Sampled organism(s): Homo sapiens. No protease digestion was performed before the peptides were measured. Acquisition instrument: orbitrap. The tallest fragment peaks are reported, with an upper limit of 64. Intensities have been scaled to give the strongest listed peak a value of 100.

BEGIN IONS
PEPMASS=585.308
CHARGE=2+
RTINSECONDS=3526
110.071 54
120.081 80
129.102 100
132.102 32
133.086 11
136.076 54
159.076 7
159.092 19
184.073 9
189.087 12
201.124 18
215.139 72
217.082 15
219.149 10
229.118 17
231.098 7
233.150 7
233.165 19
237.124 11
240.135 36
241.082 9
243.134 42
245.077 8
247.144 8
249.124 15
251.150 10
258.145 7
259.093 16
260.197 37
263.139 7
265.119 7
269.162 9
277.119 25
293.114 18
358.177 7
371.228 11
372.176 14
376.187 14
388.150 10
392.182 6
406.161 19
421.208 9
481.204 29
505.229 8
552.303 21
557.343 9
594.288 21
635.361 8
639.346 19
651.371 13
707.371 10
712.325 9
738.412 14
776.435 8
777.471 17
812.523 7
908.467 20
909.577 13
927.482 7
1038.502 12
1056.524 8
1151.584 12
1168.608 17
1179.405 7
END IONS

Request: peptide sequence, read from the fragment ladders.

In neutral form, the 2+ precursor at m/z 585.308 has a mass of 1168.601 Da.

y series read C-terminus first; origin at water plus a proton (19.018):
y1 132.102: +113.084 = L/I
y2 260.197: +128.095 = K
y4 552.303: +292.106 = a gap (could be E + Y, in either order)
y5 651.371: +99.068 = V
y7 927.482: +276.111 = a gap (could be E + F, in either order)
y8 1056.524: +129.042 = E
MH+ minus the last y ion: 113.08 = L/I

For the b series, read from the N-terminus and start from a proton (1.007):
b2 243.134: +242.127 = a gap (could be E + L/I, or K + N, in either order)
b3 372.176: +129.042 = E

Across the two ladders, b 372.176 to the complement of y 651.371: 147.07 = F

Combined: LEEFV(292.106 Da)KL. These steps give only the mass of each gap. L = Leu or Ile.

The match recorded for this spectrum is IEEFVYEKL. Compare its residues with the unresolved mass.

YE accounts for the 292.106 gap (calc. 292.106).
The whole peptide comes to 1168.602 Da, against 1168.601 measured.

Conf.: almost certain, 99%
Explained peaks:
120.08  immonium F
132.10  y1+
136.08  immonium Y
215.14  a2+
243.13  b2+
260.20  y2+
358.18  EFV-H2O internal
371.23  y3-H2O+
372.18  b3+
376.19  EFV internal
388.15  EEF-H2O internal
392.18  VYE internal
406.16  EEF internal
421.21  YEK internal
505.23  EEFV internal
552.30  y4+
651.37  y5+
927.48  y7+
1056.52  y8+